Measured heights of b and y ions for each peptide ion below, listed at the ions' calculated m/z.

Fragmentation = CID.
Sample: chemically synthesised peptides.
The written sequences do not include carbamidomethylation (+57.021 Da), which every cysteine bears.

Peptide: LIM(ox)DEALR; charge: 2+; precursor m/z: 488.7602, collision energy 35
175.119 40 y1
227.175 190 b2
288.203 40 y2
359.240 80 y3
374.211 140 b3
375.676 240 y6^2
432.218 190 y7^2
603.310 320 y5
618.280 30 b5
689.317 20 b6
750.345 999 y6
802.401 30 b7
863.429 20 y7

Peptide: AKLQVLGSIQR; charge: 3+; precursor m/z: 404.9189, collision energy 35
175.119 30 y1
200.139 40 b2
208.634 30 y3^2
252.150 80 y4^2
270.679 130 b5^2
280.661 190 y5^2
303.178 230 y2
313.223 370 b3
327.221 999 b6^2
337.203 140 y6^2
355.732 110 b7^2
386.737 60 y7^2
416.262 110 y3
441.282 150 b4
450.767 10 y8^2
455.790 130 b9^2
503.294 120 y4
507.309 70 y9^2
519.819 30 b10^2
540.350 539 b5
560.315 889 y5
653.434 140 b6
673.399 40 y6
710.456 30 b7
797.488 20 b8

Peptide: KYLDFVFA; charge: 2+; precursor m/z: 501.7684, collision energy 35
237.123 420 y2
336.192 70 y3
383.710 40 b6^2
405.250 70 b3
457.245 699 b7^2
483.260 120 y4
520.277 50 b4
598.287 40 y5
667.345 100 b5
711.371 10 y6
766.413 999 b6
913.482 290 b7